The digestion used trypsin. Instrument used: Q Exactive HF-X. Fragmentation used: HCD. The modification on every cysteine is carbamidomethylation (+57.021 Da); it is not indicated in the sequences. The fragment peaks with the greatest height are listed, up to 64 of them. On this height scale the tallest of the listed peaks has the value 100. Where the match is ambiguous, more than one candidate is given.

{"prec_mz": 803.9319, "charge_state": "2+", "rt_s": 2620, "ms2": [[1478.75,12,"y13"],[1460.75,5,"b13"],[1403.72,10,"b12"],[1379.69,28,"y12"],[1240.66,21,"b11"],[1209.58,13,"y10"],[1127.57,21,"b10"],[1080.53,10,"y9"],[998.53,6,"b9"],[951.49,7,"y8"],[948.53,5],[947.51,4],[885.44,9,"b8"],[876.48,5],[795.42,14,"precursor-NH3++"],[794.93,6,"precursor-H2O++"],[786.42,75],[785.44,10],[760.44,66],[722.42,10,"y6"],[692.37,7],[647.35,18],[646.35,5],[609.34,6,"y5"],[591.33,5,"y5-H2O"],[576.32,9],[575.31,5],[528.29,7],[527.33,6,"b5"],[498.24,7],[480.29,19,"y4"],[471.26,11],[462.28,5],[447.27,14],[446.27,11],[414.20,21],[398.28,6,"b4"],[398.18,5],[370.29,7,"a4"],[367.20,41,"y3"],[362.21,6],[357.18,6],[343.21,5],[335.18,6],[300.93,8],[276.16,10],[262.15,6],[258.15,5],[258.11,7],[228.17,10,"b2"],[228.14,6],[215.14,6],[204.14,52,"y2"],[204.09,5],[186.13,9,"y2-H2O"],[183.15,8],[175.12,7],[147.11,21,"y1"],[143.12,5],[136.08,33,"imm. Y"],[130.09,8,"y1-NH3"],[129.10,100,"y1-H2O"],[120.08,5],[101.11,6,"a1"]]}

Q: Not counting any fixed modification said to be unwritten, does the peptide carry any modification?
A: No.

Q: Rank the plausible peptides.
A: KVGLEENDLELYGK
ID confidence: very high

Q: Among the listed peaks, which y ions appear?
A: y1, y2, y3, y4, y5, y6, y8, y9, y10, y12 and y13.

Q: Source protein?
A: Formate--tetrahydrofolate ligase (fhs, A0A2X0RNJ5, Brochothrix thermosphacta), residues 23 to 36.